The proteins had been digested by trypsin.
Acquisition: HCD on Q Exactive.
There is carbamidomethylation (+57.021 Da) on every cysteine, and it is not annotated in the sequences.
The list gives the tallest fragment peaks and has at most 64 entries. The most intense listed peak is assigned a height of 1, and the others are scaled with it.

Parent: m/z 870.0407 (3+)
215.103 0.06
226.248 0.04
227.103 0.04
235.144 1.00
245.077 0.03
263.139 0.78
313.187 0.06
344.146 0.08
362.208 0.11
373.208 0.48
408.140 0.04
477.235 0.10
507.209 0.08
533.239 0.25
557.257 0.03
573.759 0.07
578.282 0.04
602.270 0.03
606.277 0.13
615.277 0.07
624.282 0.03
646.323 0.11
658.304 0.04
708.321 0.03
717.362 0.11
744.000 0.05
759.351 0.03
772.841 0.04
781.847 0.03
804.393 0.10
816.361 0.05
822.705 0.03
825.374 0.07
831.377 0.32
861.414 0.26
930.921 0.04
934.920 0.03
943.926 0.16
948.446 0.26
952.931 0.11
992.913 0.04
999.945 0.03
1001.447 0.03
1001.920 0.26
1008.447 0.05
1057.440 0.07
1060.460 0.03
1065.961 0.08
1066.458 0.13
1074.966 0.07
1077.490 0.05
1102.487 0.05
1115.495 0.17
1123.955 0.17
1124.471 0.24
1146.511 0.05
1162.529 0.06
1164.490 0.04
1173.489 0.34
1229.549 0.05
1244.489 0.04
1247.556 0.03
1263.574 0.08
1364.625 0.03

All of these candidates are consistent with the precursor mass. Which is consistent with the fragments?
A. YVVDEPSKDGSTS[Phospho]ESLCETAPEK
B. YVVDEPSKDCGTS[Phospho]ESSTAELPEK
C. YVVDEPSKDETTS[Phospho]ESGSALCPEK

C, namely YVVDEPSKDETTS[Phospho]ESGSALCPEK. Matched b and y ions stand at 9 for A, 9 for B and 19 for C.

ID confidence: 0.99
Peak identities: 215.10 (internal VD); 227.10 (internal EP); 235.14 (a2); 245.08 (internal DE); 263.14 (b2); 313.19 (internal PSK); 344.15 (internal VDE); 362.21 (b3); 373.21 (y3); 477.24 (b4); 533.24 (y4); 557.26 (internal PSKDE); 573.76 (y11-H3PO4(2+)); 578.28 (a5); 606.28 (b5); 624.28 (y12-H3PO4(2+)); 646.32 (y5); 658.30 (internal PSKDET); 717.36 (y6); 781.85 (b14-H3PO4(2+)); 804.39 (y7); 861.41 (y8); 948.45 (y9); 952.93 (y18-H3PO4(2+)); 992.91 (y18-H2O(2+)); 1001.92 (y18(2+)); 1057.44 (y19-H2O(2+)); 1060.46 (y10-NH3); 1074.97 (y20-H3PO4(2+)); 1077.49 (y10); 1123.96 (y20(2+)); 1146.51 (y11-H3PO4); 1162.53 (b10); 1164.49 (y21-H2O(2+)); 1173.49 (y21(2+)); 1244.49 (y11); 1247.56 (y12-H3PO4); 1263.57 (b11); 1364.63 (b12)